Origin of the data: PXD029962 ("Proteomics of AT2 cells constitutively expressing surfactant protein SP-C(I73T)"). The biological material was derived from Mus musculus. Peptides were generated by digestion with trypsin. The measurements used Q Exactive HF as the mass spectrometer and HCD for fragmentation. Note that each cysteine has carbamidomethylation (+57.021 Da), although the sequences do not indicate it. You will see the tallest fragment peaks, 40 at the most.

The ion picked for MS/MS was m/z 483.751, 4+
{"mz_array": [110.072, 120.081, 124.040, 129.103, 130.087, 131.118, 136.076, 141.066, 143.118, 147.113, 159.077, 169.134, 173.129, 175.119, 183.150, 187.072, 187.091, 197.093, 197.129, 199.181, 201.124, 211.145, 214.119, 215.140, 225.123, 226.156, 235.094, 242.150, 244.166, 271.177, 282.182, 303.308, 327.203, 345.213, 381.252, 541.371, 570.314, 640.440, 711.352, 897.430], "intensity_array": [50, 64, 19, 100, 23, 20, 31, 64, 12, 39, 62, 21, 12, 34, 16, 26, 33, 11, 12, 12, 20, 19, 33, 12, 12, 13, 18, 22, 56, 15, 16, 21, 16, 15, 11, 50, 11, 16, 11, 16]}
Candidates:
1) GEMMDLQHGSLFLKTPK | fairly confident
Mods: none
Molecular formula: C85H138N22O25S2
Share of listed intensity explained: 44%
Protein match: L-lactate dehydrogenase A chain (Ldha, P06151)
Location: 60-76
Taxon: Mus musculus
Measured neutral mass: 1930.975 Da
Order not fixed by the main ion series: G1-E2, M3-K14
Annotated peaks: 147.113 -> y1 +K | 244.166 -> y2 +P | 345.213 -> y3 +T | 187.072 -> b2 +GE | 129.103 -> y1-H2O | 130.087 -> y1-NH3 | 226.156 -> y2-H2O | 327.203 -> y3-H2O | 159.077 -> a2 | 110.072 -> H immonium | 120.081 -> F immonium